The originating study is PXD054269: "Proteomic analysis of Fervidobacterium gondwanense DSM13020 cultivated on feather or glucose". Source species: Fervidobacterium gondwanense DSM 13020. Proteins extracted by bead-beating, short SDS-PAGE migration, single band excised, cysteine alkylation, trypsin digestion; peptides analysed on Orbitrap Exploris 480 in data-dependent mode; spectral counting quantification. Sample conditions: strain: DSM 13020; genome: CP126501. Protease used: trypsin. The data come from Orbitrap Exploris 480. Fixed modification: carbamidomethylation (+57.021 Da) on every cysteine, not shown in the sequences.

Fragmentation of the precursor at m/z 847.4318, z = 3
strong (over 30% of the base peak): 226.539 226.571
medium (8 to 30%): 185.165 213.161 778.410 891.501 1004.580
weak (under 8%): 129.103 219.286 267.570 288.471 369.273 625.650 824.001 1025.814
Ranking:
* IVELADHILPYEDDDVADEIKK	60%
* anything else	40%
Fragment assignments:
b2	213.161
b7	778.410
b8	891.501
b9	1004.580
y1-H2O	129.103
a2	185.165